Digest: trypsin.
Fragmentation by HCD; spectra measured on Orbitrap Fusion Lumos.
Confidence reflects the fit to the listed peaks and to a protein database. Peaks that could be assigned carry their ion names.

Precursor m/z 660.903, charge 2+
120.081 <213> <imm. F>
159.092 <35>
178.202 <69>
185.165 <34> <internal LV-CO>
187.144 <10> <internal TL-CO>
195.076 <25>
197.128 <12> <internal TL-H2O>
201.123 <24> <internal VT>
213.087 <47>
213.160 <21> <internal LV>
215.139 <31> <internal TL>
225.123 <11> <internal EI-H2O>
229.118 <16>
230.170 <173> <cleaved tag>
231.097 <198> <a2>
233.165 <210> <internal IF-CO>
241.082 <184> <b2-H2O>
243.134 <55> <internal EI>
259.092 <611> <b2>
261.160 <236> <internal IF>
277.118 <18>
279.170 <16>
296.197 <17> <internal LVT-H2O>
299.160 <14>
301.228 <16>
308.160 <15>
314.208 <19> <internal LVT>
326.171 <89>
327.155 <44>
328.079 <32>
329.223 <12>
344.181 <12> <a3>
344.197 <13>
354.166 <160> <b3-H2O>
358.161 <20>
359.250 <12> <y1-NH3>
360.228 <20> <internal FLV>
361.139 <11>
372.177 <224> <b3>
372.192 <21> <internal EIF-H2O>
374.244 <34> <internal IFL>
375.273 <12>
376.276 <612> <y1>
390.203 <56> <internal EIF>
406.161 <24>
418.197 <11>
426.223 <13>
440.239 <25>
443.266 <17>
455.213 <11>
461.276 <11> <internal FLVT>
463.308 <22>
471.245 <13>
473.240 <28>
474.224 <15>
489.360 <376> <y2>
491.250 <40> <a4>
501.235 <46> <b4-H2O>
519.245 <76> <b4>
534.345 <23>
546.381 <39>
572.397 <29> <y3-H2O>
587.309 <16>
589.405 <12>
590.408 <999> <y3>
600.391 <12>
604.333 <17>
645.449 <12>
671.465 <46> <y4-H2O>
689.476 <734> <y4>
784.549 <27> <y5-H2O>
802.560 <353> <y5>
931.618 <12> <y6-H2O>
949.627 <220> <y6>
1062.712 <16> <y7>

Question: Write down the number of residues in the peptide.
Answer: The peptide has 9 residues.

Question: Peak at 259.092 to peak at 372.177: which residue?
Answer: Spacing 113.085 -> leucine or isoleucine (L/I), residue mass 113.084.

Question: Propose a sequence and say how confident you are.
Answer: EEIFLVTLK[TMT6plex] [0.99]

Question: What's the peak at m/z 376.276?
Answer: m/z 376.276 corresponds to y1, i.e. the last residue (K), charge 1+.

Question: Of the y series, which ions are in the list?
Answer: y1, y2, y3, y4, y5, y6 and y7.

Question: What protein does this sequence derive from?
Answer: Zinc-alpha-2-glycoprotein (Azgp1, Q64726), residues 89 to 97.

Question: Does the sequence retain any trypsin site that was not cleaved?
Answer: The peptide contains none.